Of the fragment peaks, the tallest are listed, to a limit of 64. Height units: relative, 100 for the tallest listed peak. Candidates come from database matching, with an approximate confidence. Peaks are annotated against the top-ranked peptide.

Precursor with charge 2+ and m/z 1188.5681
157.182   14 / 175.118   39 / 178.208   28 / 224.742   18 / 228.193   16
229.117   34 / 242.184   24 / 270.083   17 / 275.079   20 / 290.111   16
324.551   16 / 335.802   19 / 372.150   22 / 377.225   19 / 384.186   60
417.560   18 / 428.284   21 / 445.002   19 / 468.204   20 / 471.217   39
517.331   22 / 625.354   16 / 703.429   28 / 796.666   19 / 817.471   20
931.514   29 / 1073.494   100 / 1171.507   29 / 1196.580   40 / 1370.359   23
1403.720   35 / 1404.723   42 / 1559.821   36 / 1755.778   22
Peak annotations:
517.331,y4
703.429,y6 +SV
817.471,y7 +N
931.514,y8 +N
1403.720,y12
1559.821,y14 +GV
229.117,b2 +ID
1404.723,y12 iso1
Top hit: IDANC(cam)GWGVEETINNSVELKK (0.90)
PTMs: carbamidomethylation on C5
Chemical formula: C101H162N28O36S
Theoretical neutral mass: 2375.1427 Da
Error: -8.9 ppm
Explained intensity: 26%
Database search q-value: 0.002
Species: Flavobacterium johnsoniae
Stretches of unproven order: I1-D2, A3-W7, G8-V9, E10-I13, S16-V17, E18-K21

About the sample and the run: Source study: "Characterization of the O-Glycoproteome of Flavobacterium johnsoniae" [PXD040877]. Sample organism: Flavobacterium johnsoniae UW101. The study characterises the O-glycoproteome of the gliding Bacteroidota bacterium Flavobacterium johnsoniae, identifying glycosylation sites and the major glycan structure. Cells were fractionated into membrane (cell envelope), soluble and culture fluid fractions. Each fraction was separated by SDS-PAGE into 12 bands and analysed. Conditions of this sample: strain: UW101; material: soluble fraction; extract: SDS-PAGE gel bands, trypsin digest. The proteins had been digested by trypsin. Spectra were acquired on Orbitrap Fusion Lumos.